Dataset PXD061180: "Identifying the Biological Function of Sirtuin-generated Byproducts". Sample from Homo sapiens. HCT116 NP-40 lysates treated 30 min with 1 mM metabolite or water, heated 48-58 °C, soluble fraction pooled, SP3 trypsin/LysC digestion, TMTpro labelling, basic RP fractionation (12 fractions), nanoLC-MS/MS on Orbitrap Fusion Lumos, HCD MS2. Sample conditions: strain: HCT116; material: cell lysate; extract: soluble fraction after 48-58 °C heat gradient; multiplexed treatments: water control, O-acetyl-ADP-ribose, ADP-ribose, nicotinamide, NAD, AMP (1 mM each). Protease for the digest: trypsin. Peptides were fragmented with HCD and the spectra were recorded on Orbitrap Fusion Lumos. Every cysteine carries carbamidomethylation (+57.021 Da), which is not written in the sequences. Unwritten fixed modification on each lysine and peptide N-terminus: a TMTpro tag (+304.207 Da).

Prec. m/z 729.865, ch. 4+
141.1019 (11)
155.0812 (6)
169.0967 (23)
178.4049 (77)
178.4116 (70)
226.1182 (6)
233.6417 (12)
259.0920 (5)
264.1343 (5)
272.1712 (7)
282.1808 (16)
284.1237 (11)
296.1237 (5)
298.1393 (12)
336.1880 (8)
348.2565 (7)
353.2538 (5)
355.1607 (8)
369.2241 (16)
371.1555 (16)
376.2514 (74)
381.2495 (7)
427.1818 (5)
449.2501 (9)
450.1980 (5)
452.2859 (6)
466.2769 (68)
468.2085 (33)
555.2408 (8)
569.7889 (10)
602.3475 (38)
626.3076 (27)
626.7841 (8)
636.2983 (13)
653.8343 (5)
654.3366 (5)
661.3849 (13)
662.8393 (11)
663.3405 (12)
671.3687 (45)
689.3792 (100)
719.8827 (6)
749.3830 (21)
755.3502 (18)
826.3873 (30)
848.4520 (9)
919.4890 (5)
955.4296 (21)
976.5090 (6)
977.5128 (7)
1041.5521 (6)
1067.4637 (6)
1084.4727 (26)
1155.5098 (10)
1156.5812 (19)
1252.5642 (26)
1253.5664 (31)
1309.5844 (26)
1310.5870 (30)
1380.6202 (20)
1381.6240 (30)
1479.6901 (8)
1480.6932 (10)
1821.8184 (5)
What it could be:
1) APESPPSADPALVAGPAEEAECPPPR (almost certain, 99%)
Chemical formula: C120[13C]7H199N31[15N]2O43S
Monoisotopic mass: 2915.4296 Da
Bond coverage: 18 of 25
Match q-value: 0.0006
Source protein: DNA-directed RNA polymerase II subunit GRINL1A, isoforms 4/5 (POLR2M, Q6EEV4)
Species: Homo sapiens
Marked peaks: 272.1712 y(2), 369.2241 y(3), 466.2769 y(4), 233.6417 y(4)++, 626.3076 y(5), 755.3502 y(6), 826.3873 y(7), 955.4296 y(8), 1084.4727 y(9), 1155.5098 y(10), 1252.5642 y(11), 626.7841 y(11)++, 1309.5844 y(12), 1380.6202 y(13), 1479.6901 y(14), 376.2514 b(1), 602.3475 b(3), 689.3792 b(4), 1041.5521 b(8), 1156.5812 b(9), 449.2501 y(4)-NH3, 671.3687 b(4)-H2O, 348.2565 a(1), 661.3849 a(4), 141.1019 internal PA-CO, 155.0812 internal GP, 169.0967 internal PA, 226.1182 internal AGP, 259.0920 internal EE, 282.1808 internal PAL, 284.1237 internal ADP, 298.1393 internal PAE, 355.1607 internal ADPA, 371.1555 internal PSAD, 381.2495 internal PALV, 427.1818 internal PAEE, 452.2859 internal PALVA, 468.2085 internal PPSAD, 1253.5664 y(11) 13C, 1310.5870 y(12) 13C, 1381.6240 y(13) 13C, 1480.6932 y(14) 13C